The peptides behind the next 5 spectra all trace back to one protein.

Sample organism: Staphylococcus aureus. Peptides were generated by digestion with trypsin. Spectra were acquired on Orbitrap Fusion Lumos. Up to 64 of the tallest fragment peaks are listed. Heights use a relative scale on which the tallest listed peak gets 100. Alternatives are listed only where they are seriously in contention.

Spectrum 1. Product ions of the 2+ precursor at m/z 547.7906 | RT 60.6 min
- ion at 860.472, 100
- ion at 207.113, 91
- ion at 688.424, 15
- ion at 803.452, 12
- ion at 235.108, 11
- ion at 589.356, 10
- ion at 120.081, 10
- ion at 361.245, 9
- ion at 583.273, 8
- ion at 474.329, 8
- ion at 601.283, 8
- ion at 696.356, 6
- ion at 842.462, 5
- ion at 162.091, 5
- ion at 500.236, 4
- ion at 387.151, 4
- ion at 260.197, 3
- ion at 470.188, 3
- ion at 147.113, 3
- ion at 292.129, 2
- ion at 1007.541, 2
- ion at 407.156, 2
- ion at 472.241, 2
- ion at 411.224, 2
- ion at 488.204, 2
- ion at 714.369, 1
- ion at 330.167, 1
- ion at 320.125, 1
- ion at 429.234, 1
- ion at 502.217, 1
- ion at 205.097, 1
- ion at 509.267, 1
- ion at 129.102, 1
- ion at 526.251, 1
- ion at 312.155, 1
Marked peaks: [(147.11, "y1"), (260.20, "y2"), (361.25, "y3"), (474.33, "y4"), (589.36, "y5"), (688.42, "y6"), (803.45, "y7"), (860.47, "y8"), (1007.54, "y9"), (235.11, "b2"), (292.13, "b3"), (407.16, "b4"), (129.10, "y1-H2O"), (842.46, "y8-H2O"), (207.11, "a2"), (205.10, "int(FG)"), (312.16, "int(DLT-H2O)"), (320.13, "int(FGD)"), (330.17, "int(DLT)"), (387.15, "int(GDVD)"), (429.23, "int(VDLT)"), (120.08, "imm. F")]
Putative peptide: SFGDVDLTIK
Confidence in the match: 0.99
Not ruled out: nothing close

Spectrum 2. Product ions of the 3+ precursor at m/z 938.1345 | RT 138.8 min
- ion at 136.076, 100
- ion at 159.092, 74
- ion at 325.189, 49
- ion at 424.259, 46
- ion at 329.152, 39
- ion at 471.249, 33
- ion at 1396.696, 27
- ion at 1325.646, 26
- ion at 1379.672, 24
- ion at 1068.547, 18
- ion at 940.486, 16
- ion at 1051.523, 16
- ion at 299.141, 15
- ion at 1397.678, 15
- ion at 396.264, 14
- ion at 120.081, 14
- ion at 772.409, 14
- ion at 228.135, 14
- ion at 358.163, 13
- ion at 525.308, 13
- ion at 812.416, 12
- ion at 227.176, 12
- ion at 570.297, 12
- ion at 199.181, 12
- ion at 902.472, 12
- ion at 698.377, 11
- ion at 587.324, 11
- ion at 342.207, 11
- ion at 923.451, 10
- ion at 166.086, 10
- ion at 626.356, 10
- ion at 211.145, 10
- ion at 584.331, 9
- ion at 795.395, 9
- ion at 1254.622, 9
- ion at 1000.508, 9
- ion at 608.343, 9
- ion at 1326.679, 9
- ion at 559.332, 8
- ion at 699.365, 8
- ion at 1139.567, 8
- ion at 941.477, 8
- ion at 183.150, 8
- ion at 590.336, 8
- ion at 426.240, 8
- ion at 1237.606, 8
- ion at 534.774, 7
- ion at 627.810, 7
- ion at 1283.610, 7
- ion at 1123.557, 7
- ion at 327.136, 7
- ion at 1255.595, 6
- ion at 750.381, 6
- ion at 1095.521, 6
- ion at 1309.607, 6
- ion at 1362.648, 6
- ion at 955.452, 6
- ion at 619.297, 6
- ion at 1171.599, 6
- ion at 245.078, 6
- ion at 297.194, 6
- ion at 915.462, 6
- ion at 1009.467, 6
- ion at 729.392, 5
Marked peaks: [(166.09, "y1"), (329.15, "y2"), (915.46, "y7"), (227.18, "b2"), (342.21, "b3"), (471.25, "b4"), (584.33, "b5"), (698.38, "b6"), (812.42, "b7"), (940.49, "b8"), (1068.55, "b9"), (1139.57, "b10"), (1254.62, "b11"), (1325.65, "b12"), (1396.70, "b13"), (795.40, "b7-NH3"), (923.45, "b8-NH3"), (1051.52, "b9-NH3"), (1379.67, "b13-NH3"), (199.18, "a2"), (183.15, "int(PL-CO)"), (211.15, "int(PL)"), (228.14, "int(LN)"), (245.08, "int(DE)"), (299.14, "int(YY-CO)"), (325.19, "int(PLN)"), (327.14, "int(YY)"), (358.16, "int(IDE)"), (424.26, "int(PLNV)"), (426.24, "int(TPLN)"), (587.32, "int(PLNVY)"), (120.08, "imm. F"), (136.08, "imm. Y"), (159.09, "imm. W")]
Putative peptide: IIDELNNQQADAAWITTPLNVYYF
Confidence in the match: 0.99
Not ruled out: nothing close

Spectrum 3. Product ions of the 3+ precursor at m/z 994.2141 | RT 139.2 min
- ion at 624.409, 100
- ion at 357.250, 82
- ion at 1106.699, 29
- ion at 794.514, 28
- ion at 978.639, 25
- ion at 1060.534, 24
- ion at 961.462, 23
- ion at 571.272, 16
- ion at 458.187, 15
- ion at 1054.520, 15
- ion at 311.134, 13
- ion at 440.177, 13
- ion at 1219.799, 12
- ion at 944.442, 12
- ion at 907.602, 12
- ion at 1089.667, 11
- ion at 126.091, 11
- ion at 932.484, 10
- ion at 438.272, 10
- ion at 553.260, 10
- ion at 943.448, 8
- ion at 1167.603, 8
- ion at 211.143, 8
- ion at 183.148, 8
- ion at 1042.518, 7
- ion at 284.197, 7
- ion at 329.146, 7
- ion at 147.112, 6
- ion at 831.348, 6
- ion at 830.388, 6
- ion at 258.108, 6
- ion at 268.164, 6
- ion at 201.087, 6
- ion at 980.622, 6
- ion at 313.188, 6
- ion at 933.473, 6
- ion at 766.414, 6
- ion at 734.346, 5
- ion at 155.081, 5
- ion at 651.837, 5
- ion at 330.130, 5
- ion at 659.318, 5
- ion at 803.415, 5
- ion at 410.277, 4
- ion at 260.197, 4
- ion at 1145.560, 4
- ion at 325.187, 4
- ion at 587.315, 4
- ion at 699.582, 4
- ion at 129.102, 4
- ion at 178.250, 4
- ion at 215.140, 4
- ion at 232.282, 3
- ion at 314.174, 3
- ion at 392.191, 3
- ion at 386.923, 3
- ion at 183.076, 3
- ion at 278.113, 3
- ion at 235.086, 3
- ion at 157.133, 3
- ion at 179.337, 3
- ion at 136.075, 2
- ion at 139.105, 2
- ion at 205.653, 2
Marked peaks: [(147.11, "y1"), (260.20, "y2"), (357.25, "y3"), (624.41, "y6"), (794.51, "y7"), (907.60, "y8"), (978.64, "y9"), (1106.70, "y10"), (201.09, "b2"), (329.15, "b3"), (458.19, "b4"), (571.27, "b5"), (961.46, "b8"), (1060.53, "b9"), (129.10, "y1-H2O"), (1089.67, "y10-NH3"), (183.08, "b2-H2O"), (311.13, "b3-H2O"), (440.18, "b4-H2O"), (553.26, "b5-H2O"), (831.35, "b7-NH3"), (943.45, "b8-H2O"), (944.44, "b8-NH3"), (1042.52, "b9-H2O"), (933.47, "a8"), (155.08, "int(PG)"), (183.15, "int(IP-CO)"), (211.14, "int(IP)"), (258.11, "int(QE)"), (268.16, "int(K[Acetyl]P)"), (278.11, "int(YN)"), (284.20, "int(IK[Acetyl])"), (313.19, "int(AIQ)"), (314.17, "int(LEA)"), (325.19, "int(K[Acetyl]PG)"), (330.13, "int(EAE)"), (438.27, "int(IK[Acetyl]PG)"), (126.09, "imm. K(ac)-NH3"), (136.08, "imm. Y")]
Putative peptide: EAQEIYNIVLEAETSAIQAIK[Acetyl]PGIPLK
Confidence in the match: 0.90
Not ruled out: nothing close

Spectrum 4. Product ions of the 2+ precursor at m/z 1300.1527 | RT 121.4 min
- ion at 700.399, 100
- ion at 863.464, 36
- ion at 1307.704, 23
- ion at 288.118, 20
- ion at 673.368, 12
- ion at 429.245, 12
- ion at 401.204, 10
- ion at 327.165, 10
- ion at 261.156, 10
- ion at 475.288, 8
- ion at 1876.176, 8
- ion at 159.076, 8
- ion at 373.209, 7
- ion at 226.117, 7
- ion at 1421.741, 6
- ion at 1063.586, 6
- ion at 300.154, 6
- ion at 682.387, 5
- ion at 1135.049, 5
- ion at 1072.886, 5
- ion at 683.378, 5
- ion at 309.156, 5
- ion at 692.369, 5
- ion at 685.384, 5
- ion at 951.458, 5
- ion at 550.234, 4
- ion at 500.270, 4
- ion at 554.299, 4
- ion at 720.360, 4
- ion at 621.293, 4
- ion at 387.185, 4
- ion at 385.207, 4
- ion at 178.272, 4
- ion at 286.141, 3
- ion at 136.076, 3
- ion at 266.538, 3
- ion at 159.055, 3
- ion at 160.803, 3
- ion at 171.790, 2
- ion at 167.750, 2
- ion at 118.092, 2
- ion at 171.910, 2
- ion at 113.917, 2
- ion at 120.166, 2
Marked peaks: [(261.16, "y2"), (475.29, "y4"), (700.40, "y6"), (863.46, "y7"), (1063.59, "y9"), (1307.70, "y11"), (1421.74, "y12"), (159.08, "b2"), (288.12, "b3"), (401.20, "b4"), (500.27, "b5"), (720.36, "b7"), (682.39, "y6-H2O"), (683.38, "y6-NH3"), (373.21, "a4"), (226.12, "int(PQ)"), (300.15, "int(GEI)"), (309.16, "int(PQT-H2O)"), (327.17, "int(PQT)"), (136.08, "imm. Y")]
Putative peptide: TGEIVGYLDTENPFSLYPQTINK
Confidence in the match: 0.99
Not ruled out: nothing close

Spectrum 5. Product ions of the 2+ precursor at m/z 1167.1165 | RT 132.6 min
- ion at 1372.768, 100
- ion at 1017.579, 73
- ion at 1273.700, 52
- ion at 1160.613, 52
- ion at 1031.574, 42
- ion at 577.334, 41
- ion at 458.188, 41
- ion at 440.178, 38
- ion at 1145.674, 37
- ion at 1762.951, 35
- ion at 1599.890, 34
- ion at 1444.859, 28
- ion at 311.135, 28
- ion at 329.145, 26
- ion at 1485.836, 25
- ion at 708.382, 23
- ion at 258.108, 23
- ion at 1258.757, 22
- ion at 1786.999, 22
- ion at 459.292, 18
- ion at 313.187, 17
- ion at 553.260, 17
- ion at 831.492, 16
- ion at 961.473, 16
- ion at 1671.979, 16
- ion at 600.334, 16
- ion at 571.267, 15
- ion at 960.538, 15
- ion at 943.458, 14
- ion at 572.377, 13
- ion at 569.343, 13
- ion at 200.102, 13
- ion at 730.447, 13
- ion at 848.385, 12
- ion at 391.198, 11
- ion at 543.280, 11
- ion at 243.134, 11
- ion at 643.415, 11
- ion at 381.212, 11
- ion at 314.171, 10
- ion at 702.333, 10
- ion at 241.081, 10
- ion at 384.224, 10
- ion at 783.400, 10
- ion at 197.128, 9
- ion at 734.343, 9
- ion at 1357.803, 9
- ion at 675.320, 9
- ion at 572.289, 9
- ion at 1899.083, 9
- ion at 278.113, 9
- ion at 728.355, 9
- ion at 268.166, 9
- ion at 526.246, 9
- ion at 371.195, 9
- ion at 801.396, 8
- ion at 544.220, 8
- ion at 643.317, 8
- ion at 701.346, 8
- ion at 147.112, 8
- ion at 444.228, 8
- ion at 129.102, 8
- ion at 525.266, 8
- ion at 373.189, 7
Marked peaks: [(147.11, "y1"), (459.29, "y4"), (572.38, "y5"), (643.42, "y6"), (730.45, "y7"), (831.49, "y8"), (960.54, "y9"), (1031.57, "y10"), (1160.61, "y11"), (1273.70, "y12"), (1372.77, "y13"), (1485.84, "y14"), (1599.89, "y15"), (1762.95, "y16"), (329.15, "b3"), (458.19, "b4"), (571.27, "b5"), (734.34, "b6"), (848.39, "b7"), (961.47, "b8"), (129.10, "y1-H2O"), (311.14, "b3-H2O"), (440.18, "b4-H2O"), (553.26, "b5-H2O"), (943.46, "b8-H2O"), (543.28, "a5"), (200.10, "int(AQ)"), (243.13, "int(EI)"), (258.11, "int(QE)"), (278.11, "int(YN)"), (313.19, "int(AIQ)"), (314.17, "int(LEA)"), (371.20, "int(QEI)"), (384.22, "int(AIQA)"), (391.20, "int(IYN)")]
Putative peptide: EAQEIYNIVLEAETSAIQAIK
Confidence in the match: 0.98
Not ruled out: nothing close

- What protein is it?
  Uncharacterized peptidase SAV1708 (SAV1708, Q99TF5).

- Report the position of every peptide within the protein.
  IIDELNNQQADAAWITTPLNVYYF (7-30), TGEIVGYLDTENPFSLYPQTINK (70-92), SFGDVDLTIK (116-125), EAQEIYNIVLEAETSAIQAIK (239-259), EAQEIYNIVLEAETSAIQAIKPGIPLK (239-265).

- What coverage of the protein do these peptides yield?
  24% of the sequence (84 out of 351 residues).